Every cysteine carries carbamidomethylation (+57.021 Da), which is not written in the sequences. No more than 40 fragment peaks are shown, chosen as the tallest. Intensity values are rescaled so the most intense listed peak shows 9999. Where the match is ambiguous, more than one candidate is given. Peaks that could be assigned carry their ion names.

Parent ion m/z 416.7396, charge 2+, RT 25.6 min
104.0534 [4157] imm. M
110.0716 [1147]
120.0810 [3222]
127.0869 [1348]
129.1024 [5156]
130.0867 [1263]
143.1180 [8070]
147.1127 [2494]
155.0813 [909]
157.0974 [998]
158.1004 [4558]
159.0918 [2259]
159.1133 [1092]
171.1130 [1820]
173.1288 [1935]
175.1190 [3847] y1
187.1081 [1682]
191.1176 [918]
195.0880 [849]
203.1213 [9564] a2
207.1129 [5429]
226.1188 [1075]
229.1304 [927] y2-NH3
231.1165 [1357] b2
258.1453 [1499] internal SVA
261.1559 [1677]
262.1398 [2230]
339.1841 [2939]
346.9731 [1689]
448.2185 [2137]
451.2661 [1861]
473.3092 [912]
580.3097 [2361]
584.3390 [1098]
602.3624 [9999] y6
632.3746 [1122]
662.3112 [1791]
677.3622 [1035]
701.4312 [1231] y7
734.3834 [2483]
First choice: MVSVAVAR (fairly confident)
Precursor mass error: +1.2 ppm | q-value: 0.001 | Source protein: Ion transport domain-containing protein (CHLRE_02g112200v5, A0A2K3E314) | Position in protein: 2308-2315 | Species: Chlamydomonas reinhardtii | Measured neutral mass: 831.465 Da | Stretches of unproven order: S3-A7

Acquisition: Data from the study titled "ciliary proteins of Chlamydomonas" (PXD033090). Sample from Chlamydomonas reinhardtii. Conditions of this sample: strain: 21gr (CC-1690, mt+); genotype: wild type; material: cilia. The protease here was trypsin. Instrument = Q Exactive HF; fragmentation = HCD.